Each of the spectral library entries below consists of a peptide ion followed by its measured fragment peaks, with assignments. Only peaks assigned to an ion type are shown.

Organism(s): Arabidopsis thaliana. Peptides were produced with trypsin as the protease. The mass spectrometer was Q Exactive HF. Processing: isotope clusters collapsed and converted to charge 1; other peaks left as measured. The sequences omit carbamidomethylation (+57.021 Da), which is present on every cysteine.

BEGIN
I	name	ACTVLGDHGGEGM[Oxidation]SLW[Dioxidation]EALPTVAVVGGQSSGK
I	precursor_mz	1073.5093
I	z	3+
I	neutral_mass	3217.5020
(348.119,38) internal-W[Dioxidation]E
(369.213,52) internal-PTVA
(378.198,22) y(4)
(414.180,34) b(4)-H2O
(432.191,20) b(4)
(468.282,41) internal-PTVAV
(563.278,43) y(6)
(567.350,20) internal-PTVAVV
(620.300,182) y(7)
(719.369,161) y(8)
(818.439,97) y(9)
(889.478,162) y(10)
(988.547,58) y(11)
(1089.592,47) y(12)
(1097.460,43) b(11)
(1168.633,49) y(13)-H2O
(1186.643,999) y(13)
(1299.732,90) y(14)
(1370.547,34) b(14)-H2O
(1388.565,44) b(14)
(1483.623,42) b(15)-H2O
(1501.635,64) b(15)
(1719.707,82) b(16)
(1830.745,56) b(17)-H2O
(1848.754,150) b(17)
(1855.786,32) b(18)-CH4SO
(1901.787,41) b(18)-H2O
(1919.791,162) b(18)
(1968.865,36) b(19)-CH4SO
(2032.874,196) b(19)
END
Reliability: probable, 90%